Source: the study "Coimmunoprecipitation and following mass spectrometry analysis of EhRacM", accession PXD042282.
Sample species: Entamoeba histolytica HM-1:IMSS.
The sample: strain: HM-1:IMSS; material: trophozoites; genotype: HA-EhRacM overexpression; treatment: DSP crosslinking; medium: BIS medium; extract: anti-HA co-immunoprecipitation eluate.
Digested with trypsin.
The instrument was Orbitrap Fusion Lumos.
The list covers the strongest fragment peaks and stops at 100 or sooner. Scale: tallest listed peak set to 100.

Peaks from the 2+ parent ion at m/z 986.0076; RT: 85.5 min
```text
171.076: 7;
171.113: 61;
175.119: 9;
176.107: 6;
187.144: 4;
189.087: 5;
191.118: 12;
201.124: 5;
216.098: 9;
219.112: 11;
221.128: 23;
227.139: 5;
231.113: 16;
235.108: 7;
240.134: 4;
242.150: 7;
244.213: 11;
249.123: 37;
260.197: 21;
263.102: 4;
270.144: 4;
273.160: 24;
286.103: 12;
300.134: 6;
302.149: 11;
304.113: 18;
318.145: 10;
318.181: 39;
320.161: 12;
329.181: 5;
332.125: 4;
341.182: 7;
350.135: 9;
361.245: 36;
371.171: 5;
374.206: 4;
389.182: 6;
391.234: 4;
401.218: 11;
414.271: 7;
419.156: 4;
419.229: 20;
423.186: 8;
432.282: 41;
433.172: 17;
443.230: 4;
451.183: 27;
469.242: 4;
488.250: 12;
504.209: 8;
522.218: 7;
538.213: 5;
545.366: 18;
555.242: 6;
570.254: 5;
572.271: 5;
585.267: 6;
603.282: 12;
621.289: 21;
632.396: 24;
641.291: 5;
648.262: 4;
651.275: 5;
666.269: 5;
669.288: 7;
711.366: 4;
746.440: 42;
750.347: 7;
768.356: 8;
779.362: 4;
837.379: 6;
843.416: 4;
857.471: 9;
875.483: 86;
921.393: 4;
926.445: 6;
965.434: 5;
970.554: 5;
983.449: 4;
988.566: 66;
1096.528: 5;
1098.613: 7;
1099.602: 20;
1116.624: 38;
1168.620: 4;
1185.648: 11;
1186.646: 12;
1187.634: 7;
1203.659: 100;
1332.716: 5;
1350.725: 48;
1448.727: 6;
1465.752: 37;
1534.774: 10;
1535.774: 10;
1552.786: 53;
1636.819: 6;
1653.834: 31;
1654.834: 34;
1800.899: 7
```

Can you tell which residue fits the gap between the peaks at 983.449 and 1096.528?
Observed 113.079, residue mass 113.084, matched to leucine or isoleucine (L/I).

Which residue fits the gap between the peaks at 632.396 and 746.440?
That is a gap of 114.044, so it matches asparagine (N) (residue mass 114.043).

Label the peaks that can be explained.
260.197 y2, 361.245 y3, 432.282 y4, 545.366 y5, 632.396 y6, 746.440 y7, 875.483 y8, 988.566 y9, 1116.624 y10, 1203.659 y11, 1350.725 y12, 1465.752 y13, 1552.786 y14, 1653.834 y15, 1800.899 y16, 171.113 b2, 318.181 b3, 419.229 b4, 621.289 b6, 768.356 b7, 983.449 b9, 1096.528 b10, 414.271 y4-H2O, 857.471 y8-H2O, 970.554 y9-H2O, 1098.613 y10-H2O, 1099.602 y10-NH3, 1185.648 y11-H2O, 1332.716 y12-H2O, 1448.727 y13-NH3, 1534.774 y14-H2O, 1636.819 y15-NH3, 401.218 b4-H2O, 488.250 b5-H2O, 603.282 b6-H2O, 750.347 b7-H2O, 837.379 b8-H2O, 965.434 b9-H2O, 391.234 a4, 171.076 int(TS-H2O), 189.087 int(TS), 191.118 int(AF-CO), 201.124 int(SL), 216.098 int(SQ), 219.112 int(AF), 221.128 int(FT-CO), 231.113 int(FT-H2O), 235.108 int(FS), 242.150 int(QI), 249.123 int(FT), 263.102 int(DF), 286.103 int(TSD-H2O), 302.149 int(AFT-H2O), 304.113 int(TSD), 320.161 int(AFT), 329.181 int(SQI), 332.125 int(SDF-H2O), 350.135 int(SDF), 451.183 int(FTSD), 1186.646 y11-H2O iso1, 1535.774 y14-H2O iso1, 1654.834 y15 iso1

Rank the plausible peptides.
VAFTSDFSQIENSLATLK
Conf.: very high, 99%

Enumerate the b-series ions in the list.
b2, b3, b4, b6, b7, b9 and b10.

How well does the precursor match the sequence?
Calculated m/z: 986.0071; error: +0.5 ppm.

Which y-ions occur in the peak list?
y2, y3, y4, y5, y6, y7, y8, y9, y10, y11, y12, y13, y14, y15 and y16.